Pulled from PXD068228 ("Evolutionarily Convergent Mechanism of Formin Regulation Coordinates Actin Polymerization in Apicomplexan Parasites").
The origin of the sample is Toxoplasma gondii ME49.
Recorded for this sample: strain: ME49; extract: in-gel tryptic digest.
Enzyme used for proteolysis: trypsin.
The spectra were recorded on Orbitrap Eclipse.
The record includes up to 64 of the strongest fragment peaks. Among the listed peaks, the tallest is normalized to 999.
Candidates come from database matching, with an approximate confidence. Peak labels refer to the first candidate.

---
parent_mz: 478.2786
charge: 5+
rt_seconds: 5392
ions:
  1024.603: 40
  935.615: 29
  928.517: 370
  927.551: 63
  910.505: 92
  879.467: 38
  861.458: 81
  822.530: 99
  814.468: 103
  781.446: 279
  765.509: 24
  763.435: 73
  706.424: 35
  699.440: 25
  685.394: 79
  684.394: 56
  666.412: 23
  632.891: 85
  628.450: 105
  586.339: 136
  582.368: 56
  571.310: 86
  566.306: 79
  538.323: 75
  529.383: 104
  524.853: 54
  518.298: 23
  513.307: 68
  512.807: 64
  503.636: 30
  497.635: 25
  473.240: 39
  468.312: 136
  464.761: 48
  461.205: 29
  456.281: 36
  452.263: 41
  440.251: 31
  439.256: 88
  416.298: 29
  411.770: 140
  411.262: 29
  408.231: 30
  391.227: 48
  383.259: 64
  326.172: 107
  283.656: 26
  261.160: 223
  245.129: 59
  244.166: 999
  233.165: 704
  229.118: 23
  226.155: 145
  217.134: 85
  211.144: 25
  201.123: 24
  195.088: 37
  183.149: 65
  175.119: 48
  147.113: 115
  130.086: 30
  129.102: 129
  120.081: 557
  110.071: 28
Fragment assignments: y1 +R at 175.119; y3 +LK at 416.298; y4 +L at 529.383; y5 +V at 628.450; y6 +H at 765.509; y6^2+ at 383.259; y7 +G at 822.530; y7^2+ at 411.770; y8 +L at 935.615; y8^2+ at 468.312; y9^2+ +L at 524.853; y10^2+ +D at 582.368; y11^2+ +T at 632.891; y12^2+ +F at 706.424; y13^3+ +P at 503.636; b8 at 879.467; b5-H2O at 566.306; b5-H2O^2+ at 283.656; b8-H2O at 861.458; int(RPPT) at 452.263; int(PFTD) at 461.205; imm. H at 110.071; imm. F at 120.081
Peptide: EGLQRPPTPFTDLLGHVLLKR
Estimated confidence: confident, 99%
Other possibilities: none found
Chemical formula: C109H179N31O29 | Precursor mass error: +3.4 ppm | Matched intensity: 29% | Cleavages seen: 12 of 20 | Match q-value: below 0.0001 | Order not shown by the fragments: E1-T8, L19-K20